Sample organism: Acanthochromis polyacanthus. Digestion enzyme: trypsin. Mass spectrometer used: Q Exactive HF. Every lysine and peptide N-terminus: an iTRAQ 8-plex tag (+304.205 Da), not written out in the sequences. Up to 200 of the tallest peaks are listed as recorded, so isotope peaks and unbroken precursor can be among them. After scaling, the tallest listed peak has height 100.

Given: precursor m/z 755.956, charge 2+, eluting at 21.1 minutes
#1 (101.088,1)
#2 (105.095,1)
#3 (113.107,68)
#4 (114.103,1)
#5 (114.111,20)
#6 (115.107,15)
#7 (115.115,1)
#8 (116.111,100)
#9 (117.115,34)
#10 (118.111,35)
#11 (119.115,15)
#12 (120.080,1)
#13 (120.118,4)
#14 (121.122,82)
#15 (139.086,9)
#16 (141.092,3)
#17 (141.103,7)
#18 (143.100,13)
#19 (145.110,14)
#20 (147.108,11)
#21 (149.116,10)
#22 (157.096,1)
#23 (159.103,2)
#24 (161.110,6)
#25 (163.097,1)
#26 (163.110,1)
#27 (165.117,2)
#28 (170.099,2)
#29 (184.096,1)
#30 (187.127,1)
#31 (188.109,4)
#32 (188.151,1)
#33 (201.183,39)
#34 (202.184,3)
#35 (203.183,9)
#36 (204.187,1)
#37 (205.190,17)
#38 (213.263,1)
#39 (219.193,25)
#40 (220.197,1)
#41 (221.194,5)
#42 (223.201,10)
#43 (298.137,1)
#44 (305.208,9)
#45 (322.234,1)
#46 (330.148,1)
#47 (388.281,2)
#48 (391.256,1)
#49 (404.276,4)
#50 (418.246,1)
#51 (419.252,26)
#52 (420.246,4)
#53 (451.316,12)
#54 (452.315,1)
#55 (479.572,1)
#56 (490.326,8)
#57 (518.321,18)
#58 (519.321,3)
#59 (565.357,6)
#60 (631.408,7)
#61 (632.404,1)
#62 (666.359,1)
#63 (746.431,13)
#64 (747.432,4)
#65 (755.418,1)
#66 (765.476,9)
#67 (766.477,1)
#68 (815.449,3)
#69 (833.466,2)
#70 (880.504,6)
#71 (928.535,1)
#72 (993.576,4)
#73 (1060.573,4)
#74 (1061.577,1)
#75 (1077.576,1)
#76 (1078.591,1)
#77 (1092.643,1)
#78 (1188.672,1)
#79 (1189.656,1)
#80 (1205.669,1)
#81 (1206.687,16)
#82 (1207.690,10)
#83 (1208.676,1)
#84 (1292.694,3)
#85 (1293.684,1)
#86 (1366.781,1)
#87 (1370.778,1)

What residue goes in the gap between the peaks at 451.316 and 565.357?
It works out to 114.041, which fits asparagine (N) (residue mass 114.043).

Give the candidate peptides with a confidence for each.
NVIDSLNK [very strong, 99%]

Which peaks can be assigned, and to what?
reporter: 113.107
reporter: 114.103
reporter: 114.111
reporter: 115.107
reporter: 115.115
reporter: 116.111
reporter: 117.115
reporter: 118.111
reporter: 119.115
reporter: 120.118
reporter: 121.122
cleaved tag: 305.208
a1: 391.256
b1: 419.252
y1: 451.316
y1 13C: 452.315
a2: 490.326
b2: 518.321
b2 13C: 519.321
y2: 565.357
b3: 631.408
b4: 746.431
b4 13C: 747.432
y4: 765.476
y4 13C: 766.477
b5-H2O: 815.449
b5: 833.466
y5: 880.504
b6-H2O: 928.535
y6: 993.576
b7: 1060.573
b7 13C: 1061.577
y7: 1092.643

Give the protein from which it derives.
Neuronal intermediate filament family member 2 (A0A3Q1G6P4), residues 312 to 319.

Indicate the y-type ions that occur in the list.
y1, y2, y4, y5, y6 and y7.

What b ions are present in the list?
b1, b2, b3, b4, b5 and b7.

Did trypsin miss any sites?
None present.